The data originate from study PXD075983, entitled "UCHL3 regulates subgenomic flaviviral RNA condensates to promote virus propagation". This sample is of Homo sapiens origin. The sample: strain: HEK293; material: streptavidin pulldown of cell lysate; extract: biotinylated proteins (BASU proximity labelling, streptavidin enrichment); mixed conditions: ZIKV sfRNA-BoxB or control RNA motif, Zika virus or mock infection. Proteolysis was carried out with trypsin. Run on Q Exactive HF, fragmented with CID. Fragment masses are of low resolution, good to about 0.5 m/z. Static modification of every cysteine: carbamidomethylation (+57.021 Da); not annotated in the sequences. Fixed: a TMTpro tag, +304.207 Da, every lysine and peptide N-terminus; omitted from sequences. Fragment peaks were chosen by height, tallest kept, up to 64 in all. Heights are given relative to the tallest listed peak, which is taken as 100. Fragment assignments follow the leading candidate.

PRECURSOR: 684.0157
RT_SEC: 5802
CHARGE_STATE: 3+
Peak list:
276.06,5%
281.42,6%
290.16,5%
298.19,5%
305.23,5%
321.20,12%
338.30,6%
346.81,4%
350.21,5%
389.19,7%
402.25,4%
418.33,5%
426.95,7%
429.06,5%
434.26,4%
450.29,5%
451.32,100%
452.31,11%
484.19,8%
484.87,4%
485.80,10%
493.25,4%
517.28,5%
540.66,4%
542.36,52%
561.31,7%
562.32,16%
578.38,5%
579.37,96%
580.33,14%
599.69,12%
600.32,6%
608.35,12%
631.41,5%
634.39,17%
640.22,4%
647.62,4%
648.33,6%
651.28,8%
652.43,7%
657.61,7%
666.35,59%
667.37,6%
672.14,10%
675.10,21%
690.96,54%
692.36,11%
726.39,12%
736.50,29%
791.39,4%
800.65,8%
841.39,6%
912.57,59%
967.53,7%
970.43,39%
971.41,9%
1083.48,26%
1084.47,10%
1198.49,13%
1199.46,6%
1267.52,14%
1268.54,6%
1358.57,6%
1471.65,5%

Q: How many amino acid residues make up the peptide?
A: 11 residues long.

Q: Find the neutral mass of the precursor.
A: From (m/z − 1.00728) × 3 we get 2049.025 Da.

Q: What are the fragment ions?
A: {"451.32": "y1 +K", "579.37": "y2 +Q", "290.16": "y2++", "692.36": "y3 +L", "346.81": "y3++", "426.95": "y4++ +C", "967.53": "y5 +D", "484.19": "y5++", "726.39": "b3 +EYE", "841.39": "b4 +D", "970.43": "b5 +E", "485.80": "b5++", "1083.48": "b6 +I", "542.36": "b6++", "1198.49": "b7 +D", "599.69": "b7++", "1358.57": "b8 +C", "1471.65": "b9 +L", "736.50": "b9++", "561.31": "y2-H2O", "562.32": "y2-NH3", "791.39": "b10-H2O++", "452.31": "y1 13C", "580.33": "y2 13C", "971.41": "b5 13C", "1084.47": "b6 13C", "1199.46": "b7 13C"}

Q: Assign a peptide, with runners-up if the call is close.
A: EYEDEIDCLQK
Certainty: very high, 99%

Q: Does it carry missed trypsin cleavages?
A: No site was missed.